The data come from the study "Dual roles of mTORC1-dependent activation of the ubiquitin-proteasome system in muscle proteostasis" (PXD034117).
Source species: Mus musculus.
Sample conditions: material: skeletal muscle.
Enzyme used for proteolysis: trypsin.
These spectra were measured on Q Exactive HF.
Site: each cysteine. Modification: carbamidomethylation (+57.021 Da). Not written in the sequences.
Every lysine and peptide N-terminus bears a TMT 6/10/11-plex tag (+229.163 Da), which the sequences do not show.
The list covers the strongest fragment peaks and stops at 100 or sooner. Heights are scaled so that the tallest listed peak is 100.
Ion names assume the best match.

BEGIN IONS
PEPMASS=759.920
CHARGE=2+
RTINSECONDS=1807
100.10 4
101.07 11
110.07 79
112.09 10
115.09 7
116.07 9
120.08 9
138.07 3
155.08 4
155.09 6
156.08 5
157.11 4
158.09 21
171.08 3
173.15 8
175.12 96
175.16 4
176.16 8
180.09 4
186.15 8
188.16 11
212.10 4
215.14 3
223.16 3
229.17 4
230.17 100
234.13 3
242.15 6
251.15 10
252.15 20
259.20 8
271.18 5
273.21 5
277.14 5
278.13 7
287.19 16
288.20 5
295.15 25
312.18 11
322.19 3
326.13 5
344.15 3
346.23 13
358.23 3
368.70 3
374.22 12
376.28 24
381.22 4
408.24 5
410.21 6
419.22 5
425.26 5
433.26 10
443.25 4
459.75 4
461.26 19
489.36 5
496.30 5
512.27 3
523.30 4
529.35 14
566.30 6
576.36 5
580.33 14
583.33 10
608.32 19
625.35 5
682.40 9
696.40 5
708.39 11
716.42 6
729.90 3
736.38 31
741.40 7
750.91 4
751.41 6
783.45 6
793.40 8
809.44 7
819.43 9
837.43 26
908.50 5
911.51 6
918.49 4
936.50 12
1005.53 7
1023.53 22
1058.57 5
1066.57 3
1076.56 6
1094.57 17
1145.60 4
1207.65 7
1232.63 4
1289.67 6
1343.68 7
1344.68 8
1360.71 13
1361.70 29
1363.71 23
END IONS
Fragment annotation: imm(Q) = 101.07 | imm(H) = 110.07 | imm(R-NH3) = 112.09 | imm(F) = 120.08 | y1-H2O = 157.11 | y1-NH3 = 158.09 | y1 = 175.12 | LH-CO internal = 223.16 | cleaved tag = 230.17 | LH internal = 251.15 | a1 = 259.20 | b1 = 287.19 | y2-NH3 = 295.15 | y2 = 312.18 | ALH internal = 322.19 | a2 = 346.23 | b2 = 374.22 | y3-NH3 = 408.24 | y3 = 425.26 | a3 = 433.26 | b3-H2O = 443.25 | b3 = 461.26 | y4 = 496.30 | y5-NH3 = 566.30 | a4 = 580.33 | y5 = 583.33 | b4 = 608.32 | y6 = 682.40 | a5 = 708.39 | b5 = 736.38 | parent-H2O^2 = 750.91 | parent-NH3^2 = 751.41 | y7 = 783.45 | a6 = 809.44 | b6-H2O = 819.43 | b6 = 837.43 | a7 = 908.50 | y8 = 911.51 | b7-H2O = 918.49 | b7 = 936.50 | b8-H2O = 1005.53 | b8 = 1023.53 | y9 = 1058.57 | a9 = 1066.57 | b9-H2O = 1076.56 | b9 = 1094.57 | y10 = 1145.60 | b10 = 1207.65 | y11 = 1232.63
Top hit: GSSFQTVSALHR, 0.99
Mods: only the fixed ones | Elemental formula: C63[13C]4H108N19[15N]O20 | Calculated monoisotopic mass: 1517.8153 Da | Backbone bonds with an ion: 11 of 11 | Neutral mass: 1517.825 Da | Order not shown by the fragments: none